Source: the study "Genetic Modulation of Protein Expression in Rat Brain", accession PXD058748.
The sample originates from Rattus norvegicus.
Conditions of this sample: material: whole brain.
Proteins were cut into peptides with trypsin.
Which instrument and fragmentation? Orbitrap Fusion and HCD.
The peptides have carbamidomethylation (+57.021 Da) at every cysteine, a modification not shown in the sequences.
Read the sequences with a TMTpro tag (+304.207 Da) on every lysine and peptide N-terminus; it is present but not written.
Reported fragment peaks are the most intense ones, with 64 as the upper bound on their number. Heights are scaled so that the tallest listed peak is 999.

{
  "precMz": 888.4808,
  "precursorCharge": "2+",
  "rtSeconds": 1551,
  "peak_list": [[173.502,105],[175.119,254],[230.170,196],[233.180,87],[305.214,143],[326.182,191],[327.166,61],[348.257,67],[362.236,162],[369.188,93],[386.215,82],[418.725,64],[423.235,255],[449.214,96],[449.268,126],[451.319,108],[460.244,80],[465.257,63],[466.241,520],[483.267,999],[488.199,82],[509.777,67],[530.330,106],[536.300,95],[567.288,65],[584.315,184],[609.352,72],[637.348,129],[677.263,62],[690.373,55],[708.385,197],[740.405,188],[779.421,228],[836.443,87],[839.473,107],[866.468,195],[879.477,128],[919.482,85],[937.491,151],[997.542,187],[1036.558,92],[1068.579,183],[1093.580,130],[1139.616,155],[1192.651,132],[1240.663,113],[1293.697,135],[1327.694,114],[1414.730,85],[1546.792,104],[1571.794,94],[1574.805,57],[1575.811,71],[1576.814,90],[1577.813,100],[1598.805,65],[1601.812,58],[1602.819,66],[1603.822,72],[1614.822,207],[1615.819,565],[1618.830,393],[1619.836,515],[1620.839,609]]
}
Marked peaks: 175.119 = y1+, 305.214 = cleaved tag, 362.236 = b1+, 369.188 = y4-NH3+, 386.215 = y4+, 449.268 = b2+, 466.241 = y5-NH3+, 483.267 = y5+, 536.300 = b3+, 567.288 = y6-NH3+, 584.315 = y6+, 609.352 = a4+, 637.348 = b4+, 690.373 = b5-H2O+, 708.385 = b5+, 740.405 = y8+, 779.421 = b6+, 836.443 = b7+, 839.473 = y9+, 879.477 = prec-H2O++, 919.482 = b8-H2O+, 937.491 = b8+, 997.542 = y11+, 1036.558 = b9+, 1068.579 = y12+, 1093.580 = b10+, 1139.616 = y13+, 1192.651 = b11+, 1240.663 = y14+, 1293.697 = b12+, 1327.694 = y15+, 1414.730 = y16+
Candidate sequences: {"GSSTAAGTVGVTPPGGR": "99%"}
Modified residues: only the fixed ones
Monoisotopic mass: 1774.9498 Da
Matched intensity: 53%
Backbone bonds with an ion: 14 of 16
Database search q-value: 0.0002
Source protein: Multiple C2 and transmembrane domain-containing protein 1 (Mctp1, D4ABL6)
Organism: Rattus norvegicus
Order not fixed by the main ion series: P14-G16